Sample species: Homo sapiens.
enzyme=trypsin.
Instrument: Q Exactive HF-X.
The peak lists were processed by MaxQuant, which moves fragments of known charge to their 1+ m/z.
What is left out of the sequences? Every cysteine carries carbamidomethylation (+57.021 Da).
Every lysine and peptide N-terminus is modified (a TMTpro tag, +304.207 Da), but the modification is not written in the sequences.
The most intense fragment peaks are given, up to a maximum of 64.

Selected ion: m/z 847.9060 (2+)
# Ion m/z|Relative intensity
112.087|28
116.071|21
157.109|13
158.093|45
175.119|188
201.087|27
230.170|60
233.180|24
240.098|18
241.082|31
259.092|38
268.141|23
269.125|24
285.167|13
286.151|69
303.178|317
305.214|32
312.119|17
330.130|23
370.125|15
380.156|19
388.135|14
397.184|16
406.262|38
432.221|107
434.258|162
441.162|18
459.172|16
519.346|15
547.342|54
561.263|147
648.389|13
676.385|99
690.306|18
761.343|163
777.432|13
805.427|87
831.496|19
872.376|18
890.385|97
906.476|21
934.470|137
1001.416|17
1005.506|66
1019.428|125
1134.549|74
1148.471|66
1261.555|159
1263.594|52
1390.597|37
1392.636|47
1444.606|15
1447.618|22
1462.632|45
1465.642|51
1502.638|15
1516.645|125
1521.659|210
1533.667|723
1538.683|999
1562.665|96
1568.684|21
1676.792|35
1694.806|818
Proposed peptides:
1) ELEEEAEEEQR 0.99
Modified residues: only the fixed ones
Chemical formula: C63[13C]7H112N16[15N]2O30
Calculated monoisotopic mass: 1693.7967 Da
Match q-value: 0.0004
From protein: Phosducin-like protein 3 (PDCL3, Q9H2J4)
Organism: Homo sapiens
Precursor neutral mass: 1693.797 Da
Peak identities: R-NH3 immonium (112.087), y1-H2O+ (157.109), y1-NH3+ (158.093), y1+ (175.119), y2-H2O+ (285.167), y2-NH3+ (286.151), y2+ (303.178), whole tag (305.214), int(EEA-H2O) (312.119), int(EEA) (330.130), int(EEE-H2O) (370.125), int(EEE) (388.135), a1+ (406.262), y3+ (432.221), b1+ (434.258), int(EEEA) (459.172), a2+ (519.346), b2+ (547.342), y4+ (561.263), a3+ (648.389), b3+ (676.385), y5+ (690.306), y6+ (761.343), a4+ (777.432), b4+ (805.427), y7-H2O+ (872.376), y7+ (890.385), a5+ (906.476), b5+ (934.470), y8-H2O+ (1001.416), b6+ (1005.506), y8+ (1019.428), b7+ (1134.549), y9+ (1148.471), y10+ (1261.555), b8+ (1263.594), b9+ (1392.636), parent+ (1694.806)